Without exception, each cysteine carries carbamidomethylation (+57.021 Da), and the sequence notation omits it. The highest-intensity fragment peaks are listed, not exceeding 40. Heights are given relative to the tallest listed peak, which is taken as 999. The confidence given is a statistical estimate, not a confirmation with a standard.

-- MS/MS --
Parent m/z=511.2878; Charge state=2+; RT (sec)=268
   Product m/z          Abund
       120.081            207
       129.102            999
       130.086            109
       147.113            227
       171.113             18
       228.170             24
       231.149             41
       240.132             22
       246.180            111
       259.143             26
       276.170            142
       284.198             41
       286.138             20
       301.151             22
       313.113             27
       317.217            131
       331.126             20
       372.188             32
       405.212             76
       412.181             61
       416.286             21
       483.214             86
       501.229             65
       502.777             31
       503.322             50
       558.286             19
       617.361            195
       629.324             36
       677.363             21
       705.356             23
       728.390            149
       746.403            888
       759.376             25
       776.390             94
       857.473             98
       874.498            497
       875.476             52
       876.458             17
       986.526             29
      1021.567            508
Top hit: FKENSVAVK - 0.99
Chemical formula: C46H76N12O14 | Calculated mass: 1020.5604 Da | Mass error: +0.6 ppm | Intensity explained: 90% | Cleavages seen: 8 of 8 | Observed mass: 1020.561 Da | Order not fixed by the main ion series: none
Fragment assignments:
- 120.081: imm F
- 129.102: y1-18
- 130.086: y1-17
- 147.113: y1
- 171.113: internal VA
- 228.170: y2-18
- 246.180: y2
- 259.143: b2-17
- 276.170: b2
- 301.151: internal NSV
- 313.113: internal ENS-18
- 317.217: y3
- 331.126: internal ENS
- 372.188: internal KEN
- 405.212: b3
- 416.286: y4
- 502.777: prec-17^2
- 503.322: y5
- 617.361: y6
- 677.363: a6
- 705.356: b6
- 728.390: y7-18
- 746.403: y7
- 776.390: b7
- 857.473: y8-17
- 874.498: y8
- 1021.567: prec

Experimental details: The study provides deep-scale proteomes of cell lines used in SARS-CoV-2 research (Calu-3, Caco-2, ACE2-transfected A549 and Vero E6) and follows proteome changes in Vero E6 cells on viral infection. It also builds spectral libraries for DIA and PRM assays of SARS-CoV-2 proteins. Proteins were digested with trypsin. The mass spectrometer used for acquisition was Orbitrap Fusion Lumos.